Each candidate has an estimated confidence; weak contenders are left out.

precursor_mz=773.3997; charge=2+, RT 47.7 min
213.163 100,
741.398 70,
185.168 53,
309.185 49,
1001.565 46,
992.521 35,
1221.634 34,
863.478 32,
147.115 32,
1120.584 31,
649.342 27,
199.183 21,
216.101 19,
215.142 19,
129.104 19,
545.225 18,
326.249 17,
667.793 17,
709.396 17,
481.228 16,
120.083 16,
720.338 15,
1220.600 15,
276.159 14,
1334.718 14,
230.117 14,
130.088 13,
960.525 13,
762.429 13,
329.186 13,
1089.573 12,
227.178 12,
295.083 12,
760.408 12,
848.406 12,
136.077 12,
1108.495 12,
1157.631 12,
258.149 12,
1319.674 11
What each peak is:
147.115,y1 +K
276.159,y2 +E
1001.565,y9
295.083,b2 +M(+15.99)M(+15.99)
545.225,b4 +LH
129.104,y1-H2O
130.088,y1-NH3
258.149,y2-H2O
481.228,b4-CH4SO
741.398,precursor-CH4SO 2+
Peptide candidates:
1. M(+15.99)M(+15.99)LHPSIDSLLEK [0.90]
Chemical formula: C66H112N16O22S2
Backbone bonds with an ion: 4 of 12
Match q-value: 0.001
Protein's organism: Carnobacterium divergens
Precursor neutral mass: 1544.785 Da
Order taken from the database: L3-H4, P5-L11
Probably mixed in: VLLTQETIM(+15.99)QNLK [z=2] - b2 213.163, b3 326.249, y5 649.342, y6 762.429, y7 863.478, y8 992.521, y9 1120.584, y10 1221.634, y11 1334.718

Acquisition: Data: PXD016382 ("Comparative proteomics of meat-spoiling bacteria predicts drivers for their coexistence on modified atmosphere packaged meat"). Sample details: material: bacterial cells; medium: meat simulation medium; time: exponential growth phase. Digestion protease: trypsin. Setup: Q Exactive HF-X, HCD.